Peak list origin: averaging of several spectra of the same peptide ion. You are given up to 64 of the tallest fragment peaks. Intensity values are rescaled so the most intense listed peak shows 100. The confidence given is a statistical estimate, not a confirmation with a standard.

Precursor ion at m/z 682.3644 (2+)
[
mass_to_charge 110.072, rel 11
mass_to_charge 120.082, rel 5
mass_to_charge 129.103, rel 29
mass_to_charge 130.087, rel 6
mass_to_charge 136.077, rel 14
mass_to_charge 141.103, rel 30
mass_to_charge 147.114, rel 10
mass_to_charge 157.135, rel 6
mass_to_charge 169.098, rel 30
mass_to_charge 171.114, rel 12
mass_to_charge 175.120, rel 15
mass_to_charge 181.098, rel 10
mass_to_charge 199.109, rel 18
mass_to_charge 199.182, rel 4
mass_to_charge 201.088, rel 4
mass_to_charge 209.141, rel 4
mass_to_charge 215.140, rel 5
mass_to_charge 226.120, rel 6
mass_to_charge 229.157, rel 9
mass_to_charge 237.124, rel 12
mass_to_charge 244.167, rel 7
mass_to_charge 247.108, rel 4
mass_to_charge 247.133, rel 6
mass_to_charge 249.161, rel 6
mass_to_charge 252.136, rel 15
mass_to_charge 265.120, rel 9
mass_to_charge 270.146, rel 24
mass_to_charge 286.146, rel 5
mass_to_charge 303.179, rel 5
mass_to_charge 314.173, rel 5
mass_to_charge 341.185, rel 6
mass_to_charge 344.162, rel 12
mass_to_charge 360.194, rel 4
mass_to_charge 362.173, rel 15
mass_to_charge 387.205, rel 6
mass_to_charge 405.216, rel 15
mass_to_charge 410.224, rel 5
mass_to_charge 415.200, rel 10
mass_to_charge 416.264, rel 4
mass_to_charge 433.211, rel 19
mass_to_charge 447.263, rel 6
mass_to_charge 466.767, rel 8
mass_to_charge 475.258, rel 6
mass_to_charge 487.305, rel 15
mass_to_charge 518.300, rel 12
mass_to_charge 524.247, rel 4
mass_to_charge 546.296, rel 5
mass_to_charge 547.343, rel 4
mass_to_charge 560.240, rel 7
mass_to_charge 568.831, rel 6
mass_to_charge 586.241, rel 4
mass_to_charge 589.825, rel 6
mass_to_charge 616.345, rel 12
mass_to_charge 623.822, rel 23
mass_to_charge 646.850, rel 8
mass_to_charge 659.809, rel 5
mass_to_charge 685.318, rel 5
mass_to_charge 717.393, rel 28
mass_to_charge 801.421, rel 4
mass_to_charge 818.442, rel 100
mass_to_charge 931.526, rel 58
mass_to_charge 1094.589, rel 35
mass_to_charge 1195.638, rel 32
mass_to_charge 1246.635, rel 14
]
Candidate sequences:
1. APTYITTEALQR 0.99
Modified residues: none
Formula: C60H98N16O20
Monoisotopic mass: 1362.7143 Da
Share of listed intensity explained: 73%
Bonds covered: 11 of 11
Peak assignments: {"136.077": "imm. Y", "141.103": "a2", "169.098": "b2", "171.114": "int PT-28", "175.120": "y1", "181.098": "int PT-18", "199.109": "int PT", "201.088": "int EA", "215.140": "int IT", "237.124": "int TY-28", "247.108": "int TY-18", "252.136": "b3-18", "265.120": "int TY", "270.146": "b3", "303.179": "y2", "314.173": "int EAL", "344.162": "int PTY-18", "362.173": "int PTY", "405.216": "a4", "415.200": "b4-18", "416.264": "y3", "433.211": "b4", "475.258": "int PTYI", "487.305": "y4", "518.300": "a5", "546.296": "b5", "616.345": "y5", "646.850": "y11^2", "717.393": "y6", "801.421": "y7-17", "818.442": "y7", "931.526": "y8", "1094.589": "y9", "1195.638": "y10"}

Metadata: Organism: Escherichia coli. Acquired with HCD fragmentation.